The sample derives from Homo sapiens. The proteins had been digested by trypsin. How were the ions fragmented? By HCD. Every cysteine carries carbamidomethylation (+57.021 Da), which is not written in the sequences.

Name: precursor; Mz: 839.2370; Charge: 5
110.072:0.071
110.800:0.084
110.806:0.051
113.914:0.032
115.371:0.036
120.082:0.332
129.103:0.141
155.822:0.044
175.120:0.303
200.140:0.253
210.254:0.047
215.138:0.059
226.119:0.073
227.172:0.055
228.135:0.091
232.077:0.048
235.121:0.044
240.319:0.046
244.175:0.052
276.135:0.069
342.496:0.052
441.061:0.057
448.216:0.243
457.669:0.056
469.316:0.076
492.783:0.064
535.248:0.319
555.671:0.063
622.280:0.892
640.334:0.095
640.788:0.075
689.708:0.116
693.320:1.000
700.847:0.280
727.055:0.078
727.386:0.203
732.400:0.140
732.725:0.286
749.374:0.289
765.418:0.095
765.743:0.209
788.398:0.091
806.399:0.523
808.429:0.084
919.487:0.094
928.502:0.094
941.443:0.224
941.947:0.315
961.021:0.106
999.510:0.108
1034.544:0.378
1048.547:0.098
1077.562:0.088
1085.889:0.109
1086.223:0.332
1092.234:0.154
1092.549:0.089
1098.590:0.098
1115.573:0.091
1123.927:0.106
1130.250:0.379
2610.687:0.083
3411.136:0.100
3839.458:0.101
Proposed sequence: NLKLKLHSFESHKDEIFQVQWSPHNETILASSGTDR (confidence 90%)
Modified residues: none | Chemical formula: C186H287N53O58 | Theoretical neutral mass: 4191.1138 Da | Precursor mass error: +8.3 ppm | Explained intensity: 57% | Bond coverage: 14 of 35 | Protein: Histone-binding protein RBBP4 (RBBP4, Q09028) | Residues: 305-340 | Species: Homo sapiens | Neutral mass: 4191.149 Da | Residues whose order the peaks leave open: N1-L2, K3-L4, K5-F17, Q20-S22, H24-T27, G33-D35
Marked peaks:
Imm-H: 110.072
Imm-F: 120.082
y1: 175.120
a2: 200.140
internal-TI: 215.138
b2: 228.135
internal-PH: 235.121
internal-FQ: 276.135
y4: 448.216
b4: 469.316
y5: 535.248
y6: 622.280
b17+++: 689.708
y7: 693.320
y13++: 700.847
b18+++: 732.400
y14++: 749.374
b19+++: 765.418
y8-H2O: 788.398
y8: 806.399
y9: 919.487
y17-NH3++: 941.443
y17-NH3++ M+1: 941.947